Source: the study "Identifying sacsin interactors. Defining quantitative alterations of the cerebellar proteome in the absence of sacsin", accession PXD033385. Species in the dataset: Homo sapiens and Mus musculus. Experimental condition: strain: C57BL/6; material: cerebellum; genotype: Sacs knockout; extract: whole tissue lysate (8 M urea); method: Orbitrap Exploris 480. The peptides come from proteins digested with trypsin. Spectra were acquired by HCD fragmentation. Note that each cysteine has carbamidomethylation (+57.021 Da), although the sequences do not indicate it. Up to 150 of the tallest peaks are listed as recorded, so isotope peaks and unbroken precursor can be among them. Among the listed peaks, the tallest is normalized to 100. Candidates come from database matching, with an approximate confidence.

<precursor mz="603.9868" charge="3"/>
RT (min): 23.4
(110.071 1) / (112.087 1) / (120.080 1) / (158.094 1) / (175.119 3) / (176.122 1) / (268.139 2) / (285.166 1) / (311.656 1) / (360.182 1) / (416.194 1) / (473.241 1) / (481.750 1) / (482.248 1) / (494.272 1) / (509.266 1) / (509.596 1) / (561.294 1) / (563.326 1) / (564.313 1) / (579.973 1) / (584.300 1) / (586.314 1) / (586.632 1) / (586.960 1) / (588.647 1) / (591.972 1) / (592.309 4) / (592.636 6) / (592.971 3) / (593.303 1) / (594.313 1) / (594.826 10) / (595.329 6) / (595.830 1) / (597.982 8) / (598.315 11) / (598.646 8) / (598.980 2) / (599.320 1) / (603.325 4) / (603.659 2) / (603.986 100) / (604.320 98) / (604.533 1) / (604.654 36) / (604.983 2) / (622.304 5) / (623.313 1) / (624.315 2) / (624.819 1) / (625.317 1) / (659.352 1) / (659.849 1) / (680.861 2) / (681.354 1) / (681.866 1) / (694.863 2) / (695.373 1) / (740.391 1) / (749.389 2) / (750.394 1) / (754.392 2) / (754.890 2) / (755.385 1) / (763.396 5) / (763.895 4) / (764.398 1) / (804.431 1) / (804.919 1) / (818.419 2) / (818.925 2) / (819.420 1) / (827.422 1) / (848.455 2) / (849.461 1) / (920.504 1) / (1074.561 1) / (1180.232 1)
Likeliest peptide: QRHAEPSRVGELFQR
Assignment confidence: 99%
Monoisotopic mass: 1808.9394 Da
Error: -0.5 ppm
Matched intensity: 92%
Backbone bonds with an ion: 11 of 14
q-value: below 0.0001
Neutral mass: 1808.939 Da
Residues the ladder does not order: Q1-R2, S7-R8, G10-E11
Assignments:
110.071 → imm. H
112.087 → imm. R-NH3
120.080 → imm. F
158.094 → y1-NH3
175.119 → y1
176.122 → y1 iso1
268.139 → b2-NH3
285.166 → b2
311.656 → b5++
360.182 → b6++
473.241 → b8-NH3++
481.750 → b8++
482.248 → b8++ iso1
494.272 → y8-NH3++
509.266 → y13+++
509.596 → y13+++ iso1
563.326 → y4
586.314 → y10-NH3++
594.313 → a5
594.826 → y10++
595.329 → y10++ iso1
595.830 → y10++ iso2
597.982 → prec-H2O+++
598.315 → prec-NH3+++
598.646 → prec-NH3+++ iso1
598.980 → prec-NH3+++ iso2
599.320 → prec-NH3+++ iso3
603.986 → prec+++
604.320 → prec+++ iso1
604.654 → prec+++ iso2
604.983 → prec+++ iso3
622.304 → b5
623.313 → b5 iso1
624.315 → b11++
624.819 → b11++ iso1
625.317 → b11++ iso2
659.352 → y11++
659.849 → y11++ iso1
680.861 → b12++
694.863 → y12++
749.389 → y6
750.394 → y6 iso1
754.392 → b13++
754.890 → y13-NH3++
755.385 → y13-NH3++ iso1
763.396 → y13++
763.895 → y13++ iso1
764.398 → y13++ iso2
818.419 → b14++
818.925 → b14++ iso1
819.420 → b14++ iso2
848.455 → y7
849.461 → y7 iso1
1074.561 → y9-NH3